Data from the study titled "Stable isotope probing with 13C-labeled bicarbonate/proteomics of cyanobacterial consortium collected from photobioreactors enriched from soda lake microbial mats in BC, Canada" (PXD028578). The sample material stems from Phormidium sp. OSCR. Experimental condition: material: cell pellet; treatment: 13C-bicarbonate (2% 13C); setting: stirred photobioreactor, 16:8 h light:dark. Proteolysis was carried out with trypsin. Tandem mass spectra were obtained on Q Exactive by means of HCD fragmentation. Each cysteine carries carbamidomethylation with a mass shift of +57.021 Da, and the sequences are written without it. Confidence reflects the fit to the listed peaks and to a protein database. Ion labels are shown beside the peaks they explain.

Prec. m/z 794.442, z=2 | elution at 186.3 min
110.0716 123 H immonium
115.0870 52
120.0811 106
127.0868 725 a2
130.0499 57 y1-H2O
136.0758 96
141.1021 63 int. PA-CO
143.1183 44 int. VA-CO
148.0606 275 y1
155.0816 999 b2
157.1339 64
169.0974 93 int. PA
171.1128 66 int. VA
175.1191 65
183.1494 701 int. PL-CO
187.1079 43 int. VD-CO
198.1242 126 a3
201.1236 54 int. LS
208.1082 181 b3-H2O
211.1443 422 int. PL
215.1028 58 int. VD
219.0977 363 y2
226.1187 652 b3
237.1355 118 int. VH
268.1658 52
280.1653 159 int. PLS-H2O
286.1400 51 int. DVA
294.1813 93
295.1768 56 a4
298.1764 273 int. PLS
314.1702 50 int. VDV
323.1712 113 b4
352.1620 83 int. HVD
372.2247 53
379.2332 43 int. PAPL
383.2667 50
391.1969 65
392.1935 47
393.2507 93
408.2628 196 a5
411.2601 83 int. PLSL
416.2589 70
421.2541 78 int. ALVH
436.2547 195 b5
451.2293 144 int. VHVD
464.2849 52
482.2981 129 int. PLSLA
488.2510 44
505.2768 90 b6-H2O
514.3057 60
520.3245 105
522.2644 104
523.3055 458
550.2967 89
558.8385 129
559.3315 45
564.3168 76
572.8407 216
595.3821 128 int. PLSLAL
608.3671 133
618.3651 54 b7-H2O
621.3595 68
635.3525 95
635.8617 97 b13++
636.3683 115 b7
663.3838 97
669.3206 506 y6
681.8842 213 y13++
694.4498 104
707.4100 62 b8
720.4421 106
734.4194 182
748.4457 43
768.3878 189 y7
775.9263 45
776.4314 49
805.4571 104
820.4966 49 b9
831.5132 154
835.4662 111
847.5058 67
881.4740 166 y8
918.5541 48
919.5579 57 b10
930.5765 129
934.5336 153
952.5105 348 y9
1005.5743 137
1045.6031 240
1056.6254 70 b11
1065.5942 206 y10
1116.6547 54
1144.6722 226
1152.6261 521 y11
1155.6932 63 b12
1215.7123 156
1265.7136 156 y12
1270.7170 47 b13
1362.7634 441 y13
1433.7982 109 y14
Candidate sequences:
1. GPAPLSLALVHVDVAE (confidence 99%)
Modifications: none
Elemental formula: C72H118N18O22
Bond coverage: 14 of 15
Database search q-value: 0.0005
Cleavage: one end was not made by the enzyme